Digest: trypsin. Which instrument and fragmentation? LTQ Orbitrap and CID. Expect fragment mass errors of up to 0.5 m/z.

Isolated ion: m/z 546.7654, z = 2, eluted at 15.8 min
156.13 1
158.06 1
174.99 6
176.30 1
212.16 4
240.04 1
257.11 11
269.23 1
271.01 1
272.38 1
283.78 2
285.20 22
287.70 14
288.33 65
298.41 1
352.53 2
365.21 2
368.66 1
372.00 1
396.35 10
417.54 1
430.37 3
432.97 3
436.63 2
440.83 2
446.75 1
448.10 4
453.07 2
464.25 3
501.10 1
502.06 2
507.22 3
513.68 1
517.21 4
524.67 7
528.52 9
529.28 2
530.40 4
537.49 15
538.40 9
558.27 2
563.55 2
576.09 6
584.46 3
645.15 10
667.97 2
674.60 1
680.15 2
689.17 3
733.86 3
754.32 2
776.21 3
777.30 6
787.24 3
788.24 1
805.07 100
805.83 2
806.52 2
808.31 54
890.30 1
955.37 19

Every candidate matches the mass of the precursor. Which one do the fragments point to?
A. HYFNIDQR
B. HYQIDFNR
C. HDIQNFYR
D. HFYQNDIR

Choice D (HFYQNDIR).

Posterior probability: 0.99
Fragment ions: 805.07 = b6; 288.33 = y2; 808.31 = y6; 285.20 = b2; 955.37 = y7; 537.49 = prec-H2O^2; 257.11 = a2; 645.15 = y5; 576.09 = b4; 174.99 = y1; 777.30 = a6; 448.10 = b3; 517.21 = y4; 787.24 = b6-H2O; 558.27 = b4-H2O